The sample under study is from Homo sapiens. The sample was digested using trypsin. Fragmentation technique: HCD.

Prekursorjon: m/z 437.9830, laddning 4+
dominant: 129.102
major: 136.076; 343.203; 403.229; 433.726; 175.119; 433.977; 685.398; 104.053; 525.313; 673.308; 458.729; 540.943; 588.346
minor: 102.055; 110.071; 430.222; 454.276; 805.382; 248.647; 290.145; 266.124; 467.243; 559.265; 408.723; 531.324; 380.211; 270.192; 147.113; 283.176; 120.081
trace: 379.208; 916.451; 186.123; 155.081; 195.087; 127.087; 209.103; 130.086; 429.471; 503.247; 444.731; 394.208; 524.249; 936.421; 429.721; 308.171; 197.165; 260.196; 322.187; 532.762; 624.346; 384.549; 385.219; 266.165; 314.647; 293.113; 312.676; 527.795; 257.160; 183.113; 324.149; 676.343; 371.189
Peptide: KIRDQYEMPGKLDR
Est. probability: 99%
Mods: none
Molecular formula: C75H125N23O23S
Calculated monoisotopic mass: 1747.9039 Da
Bond coverage: 10 of 13
Protein: Titin (TTN, Q8WZ42)
Protein positions: 32932-32945
Order taken from the database: R3-D4, Q5-E7
Matched peaks: Imm-Y (136.076); y6++ (343.203); y3+ (403.229); parent-NH3++++ (433.726); y1+ (175.119); parent-NH3++++ M+1 (433.977); y6+ (685.398); Imm-M (104.053); b7-NH3++ (458.729); y13+++ (540.943); y5+ (588.346); Imm-E (102.055); b4-NH3++ (248.647); y2+ (290.145); b7++ (467.243); y7++ (408.723); y4+ (531.324); int IR (270.192); int PGK (283.176); b7-NH3+ (916.451); int GK (186.123); int PG (155.081); int PG-CO (127.087); y12+++ (503.247); b6-NH3++ (394.208); b8-NH3++ (524.249); b8++ (532.762); b5-NH3+ (624.346); y3-H2O+ (385.219); y4++ (266.165); int YE (293.113); b5-NH3++ (312.676); b4++ (257.160)